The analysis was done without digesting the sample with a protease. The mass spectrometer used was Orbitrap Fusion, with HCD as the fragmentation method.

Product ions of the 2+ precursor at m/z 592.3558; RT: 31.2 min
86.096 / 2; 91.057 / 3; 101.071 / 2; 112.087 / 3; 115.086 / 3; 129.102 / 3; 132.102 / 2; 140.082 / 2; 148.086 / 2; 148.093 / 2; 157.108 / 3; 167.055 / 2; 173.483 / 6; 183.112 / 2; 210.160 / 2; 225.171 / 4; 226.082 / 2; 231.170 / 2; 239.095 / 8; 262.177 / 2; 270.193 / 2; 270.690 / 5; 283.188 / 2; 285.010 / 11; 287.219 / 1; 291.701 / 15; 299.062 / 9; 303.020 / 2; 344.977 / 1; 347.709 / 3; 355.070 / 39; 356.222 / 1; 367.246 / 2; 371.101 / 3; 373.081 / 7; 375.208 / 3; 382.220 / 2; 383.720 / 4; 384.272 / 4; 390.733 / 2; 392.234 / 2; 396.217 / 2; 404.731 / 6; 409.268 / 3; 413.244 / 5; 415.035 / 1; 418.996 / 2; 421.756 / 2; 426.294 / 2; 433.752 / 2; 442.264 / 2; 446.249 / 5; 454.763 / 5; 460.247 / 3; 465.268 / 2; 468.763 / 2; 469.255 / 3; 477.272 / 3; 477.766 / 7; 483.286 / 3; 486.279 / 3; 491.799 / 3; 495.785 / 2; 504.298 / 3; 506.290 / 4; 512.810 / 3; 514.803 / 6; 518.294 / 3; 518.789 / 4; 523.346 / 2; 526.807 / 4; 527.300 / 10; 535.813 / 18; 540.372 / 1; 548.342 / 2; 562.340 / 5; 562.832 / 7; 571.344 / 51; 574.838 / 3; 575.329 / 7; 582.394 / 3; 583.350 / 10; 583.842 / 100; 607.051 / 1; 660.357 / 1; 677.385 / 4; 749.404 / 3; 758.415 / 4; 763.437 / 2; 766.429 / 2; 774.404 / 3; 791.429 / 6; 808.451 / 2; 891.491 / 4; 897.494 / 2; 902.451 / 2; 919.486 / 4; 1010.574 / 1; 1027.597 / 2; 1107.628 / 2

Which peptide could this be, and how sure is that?
RLRRENQVL (confidence 99%)

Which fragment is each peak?
L/I immonium = 86.096; Q immonium = 101.071; R-NH3 immonium = 112.087; y1 = 132.102; y2 = 231.170; b2 = 270.193; b4-NH3²⁺ = 283.188; b4²⁺ = 291.701; b5-NH3²⁺ = 347.709; b5²⁺ = 356.222; b6-NH3²⁺ = 404.731; b3-NH3 = 409.268; b6²⁺ = 413.244; b3 = 426.294; b7-NH3²⁺ = 468.763; b7²⁺ = 477.272; b8-NH3²⁺ = 518.294; b8²⁺ = 526.807; b4 = 582.394; prec-H2O²⁺ = 583.350; prec-NH3²⁺ = 583.842; y6 = 758.415; b6-NH3 = 808.451; y7-NH3 = 897.494; y8-NH3 = 1010.574; y8 = 1027.597

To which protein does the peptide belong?
Bone marrow stromal antigen 2 (BST2, Q10589), residues 136 to 144.

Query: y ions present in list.
y1, y2, y6 and y8.

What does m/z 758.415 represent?
It is y6 at m/z 758.415: the last 6 residues (RENQVL), charge 1+.